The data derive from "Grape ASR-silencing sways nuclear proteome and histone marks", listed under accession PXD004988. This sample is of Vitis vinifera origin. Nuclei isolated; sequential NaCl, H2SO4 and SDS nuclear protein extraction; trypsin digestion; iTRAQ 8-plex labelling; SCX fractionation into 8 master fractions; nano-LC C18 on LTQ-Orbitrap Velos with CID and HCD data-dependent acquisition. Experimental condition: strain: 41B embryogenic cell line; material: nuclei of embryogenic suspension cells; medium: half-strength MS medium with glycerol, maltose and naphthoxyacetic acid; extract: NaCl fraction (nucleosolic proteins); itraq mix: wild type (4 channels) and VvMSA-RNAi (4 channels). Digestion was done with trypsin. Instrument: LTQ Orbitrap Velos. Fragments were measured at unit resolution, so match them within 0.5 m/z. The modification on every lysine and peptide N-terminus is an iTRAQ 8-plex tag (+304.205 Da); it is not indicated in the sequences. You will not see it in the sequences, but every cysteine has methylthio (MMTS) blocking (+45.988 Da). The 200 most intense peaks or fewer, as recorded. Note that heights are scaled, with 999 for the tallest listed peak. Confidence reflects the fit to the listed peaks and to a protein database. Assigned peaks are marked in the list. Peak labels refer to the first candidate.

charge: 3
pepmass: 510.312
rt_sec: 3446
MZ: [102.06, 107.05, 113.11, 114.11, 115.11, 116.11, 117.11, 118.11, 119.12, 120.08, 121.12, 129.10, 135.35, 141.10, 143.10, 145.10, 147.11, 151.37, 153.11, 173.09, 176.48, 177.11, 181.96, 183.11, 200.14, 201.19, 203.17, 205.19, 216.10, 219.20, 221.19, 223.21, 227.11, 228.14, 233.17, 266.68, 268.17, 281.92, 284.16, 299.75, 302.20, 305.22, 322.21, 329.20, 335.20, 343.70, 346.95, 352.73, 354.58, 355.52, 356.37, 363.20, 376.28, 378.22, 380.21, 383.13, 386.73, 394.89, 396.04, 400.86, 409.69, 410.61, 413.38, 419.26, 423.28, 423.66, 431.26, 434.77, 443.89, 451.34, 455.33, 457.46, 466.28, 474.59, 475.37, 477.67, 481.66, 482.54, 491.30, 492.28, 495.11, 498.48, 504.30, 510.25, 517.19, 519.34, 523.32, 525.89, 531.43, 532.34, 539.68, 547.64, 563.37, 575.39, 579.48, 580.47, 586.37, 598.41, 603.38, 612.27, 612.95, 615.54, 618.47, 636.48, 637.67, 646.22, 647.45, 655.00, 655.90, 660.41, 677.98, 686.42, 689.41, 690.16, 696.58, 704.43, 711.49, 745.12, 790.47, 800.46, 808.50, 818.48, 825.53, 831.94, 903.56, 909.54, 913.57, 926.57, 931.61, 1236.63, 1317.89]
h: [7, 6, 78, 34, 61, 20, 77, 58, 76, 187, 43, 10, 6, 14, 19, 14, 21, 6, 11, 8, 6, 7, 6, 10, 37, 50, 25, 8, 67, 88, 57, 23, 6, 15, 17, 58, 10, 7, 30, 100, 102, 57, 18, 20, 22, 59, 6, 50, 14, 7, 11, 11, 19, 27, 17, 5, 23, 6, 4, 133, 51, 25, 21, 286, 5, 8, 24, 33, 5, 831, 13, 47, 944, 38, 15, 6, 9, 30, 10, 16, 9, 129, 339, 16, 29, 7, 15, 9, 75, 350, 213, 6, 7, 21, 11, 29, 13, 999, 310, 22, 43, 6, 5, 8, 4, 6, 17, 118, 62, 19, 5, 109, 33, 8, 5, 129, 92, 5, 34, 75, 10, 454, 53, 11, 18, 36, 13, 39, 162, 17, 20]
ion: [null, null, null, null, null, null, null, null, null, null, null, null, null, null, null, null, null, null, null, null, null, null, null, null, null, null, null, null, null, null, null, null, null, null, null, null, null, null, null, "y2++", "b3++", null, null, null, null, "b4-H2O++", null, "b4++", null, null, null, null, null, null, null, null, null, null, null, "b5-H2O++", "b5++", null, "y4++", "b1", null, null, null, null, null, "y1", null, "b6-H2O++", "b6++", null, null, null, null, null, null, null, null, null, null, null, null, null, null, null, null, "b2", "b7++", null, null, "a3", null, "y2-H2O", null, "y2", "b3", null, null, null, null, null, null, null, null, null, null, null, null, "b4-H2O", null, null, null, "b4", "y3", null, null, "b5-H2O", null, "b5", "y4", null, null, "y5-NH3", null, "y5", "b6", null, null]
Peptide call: NLATNLFK (99%)
PTMs: only the fixed ones
Chemical formula: C56[13C]14H117N17[15N]2O18
Monoisotopic mass: 1527.9234 Da
Intensity explained: 66%
Bonds covered: 7 of 7
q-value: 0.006
Neutral mass: 1527.914 Da
Order taken from the database: none